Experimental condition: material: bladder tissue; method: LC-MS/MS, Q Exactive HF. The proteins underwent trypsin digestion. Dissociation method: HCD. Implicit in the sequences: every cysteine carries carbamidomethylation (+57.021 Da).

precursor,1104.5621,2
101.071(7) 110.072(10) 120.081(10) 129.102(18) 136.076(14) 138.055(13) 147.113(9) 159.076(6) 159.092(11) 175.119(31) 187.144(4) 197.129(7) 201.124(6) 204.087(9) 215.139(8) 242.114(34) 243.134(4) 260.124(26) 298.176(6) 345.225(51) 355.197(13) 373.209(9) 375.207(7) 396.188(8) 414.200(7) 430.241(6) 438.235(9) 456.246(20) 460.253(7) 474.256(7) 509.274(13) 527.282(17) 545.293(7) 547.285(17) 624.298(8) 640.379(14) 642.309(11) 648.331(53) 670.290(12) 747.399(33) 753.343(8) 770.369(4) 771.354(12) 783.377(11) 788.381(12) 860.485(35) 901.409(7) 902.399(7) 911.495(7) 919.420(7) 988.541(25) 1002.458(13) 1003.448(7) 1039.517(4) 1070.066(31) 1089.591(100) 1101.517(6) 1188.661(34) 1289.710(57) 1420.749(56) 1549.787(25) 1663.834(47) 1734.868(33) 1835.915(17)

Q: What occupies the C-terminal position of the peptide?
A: R, arginine.

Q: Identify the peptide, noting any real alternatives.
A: TGTLTANEMTVTQLVTSDGLR, firm

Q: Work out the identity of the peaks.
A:
175.119 y1+
345.225 y3+
460.253 y4+
547.285 y5+
648.331 y6+
747.399 y7+
860.485 y8+
988.541 y9+
1089.591 y10+
1188.661 y11+
1289.710 y12+
1420.749 y13+
1549.787 y14+
1663.834 y15+
1734.868 y16+
1835.915 y17+
159.076 b2+
260.124 b3+
373.209 b4+
474.256 b5+
545.293 b6+
788.381 b8+
919.420 b9+
242.114 b3-H2O+
355.197 b4-H2O+
456.246 b5-H2O+
527.282 b6-H2O+
642.309 b7-NH3+
770.369 b8-H2O+
771.354 b8-NH3+
901.409 b9-H2O+
902.399 b9-NH3+
1002.458 b10-H2O+
1003.448 b10-NH3+
1101.517 b11-H2O+
187.144 internal-TL-CO
197.129 internal-TL-H2O
201.124 internal-TV
215.139 internal-TL
101.071 imm. Q

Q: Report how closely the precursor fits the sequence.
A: Error in ppm: -0.3 (calculated m/z 1104.5625).

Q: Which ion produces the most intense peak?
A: The identity of the m/z 1089.591 peak is y10+: the last 10 residues (TQLVTSDGLR), charge 1+.

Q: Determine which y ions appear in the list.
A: y1, y3, y4, y5, y6, y7, y8, y9, y10, y11, y12, y13, y14, y15, y16 and y17.